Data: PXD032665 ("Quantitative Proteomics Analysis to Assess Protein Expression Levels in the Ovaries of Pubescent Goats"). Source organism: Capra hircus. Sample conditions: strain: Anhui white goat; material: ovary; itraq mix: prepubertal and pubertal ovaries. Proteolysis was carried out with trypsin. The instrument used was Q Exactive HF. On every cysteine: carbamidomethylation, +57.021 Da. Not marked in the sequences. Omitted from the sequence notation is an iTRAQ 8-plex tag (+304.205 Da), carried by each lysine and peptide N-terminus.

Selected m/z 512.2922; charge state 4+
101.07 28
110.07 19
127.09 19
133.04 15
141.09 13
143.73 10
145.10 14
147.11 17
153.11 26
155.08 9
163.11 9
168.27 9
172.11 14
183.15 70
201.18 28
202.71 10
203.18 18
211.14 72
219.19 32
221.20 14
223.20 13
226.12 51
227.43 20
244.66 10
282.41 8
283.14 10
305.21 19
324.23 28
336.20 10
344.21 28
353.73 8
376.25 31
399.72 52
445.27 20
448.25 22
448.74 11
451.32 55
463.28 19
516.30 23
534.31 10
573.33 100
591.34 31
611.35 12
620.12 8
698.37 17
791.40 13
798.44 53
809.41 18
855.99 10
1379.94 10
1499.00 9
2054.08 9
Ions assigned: nothing assigned
Assignment: none found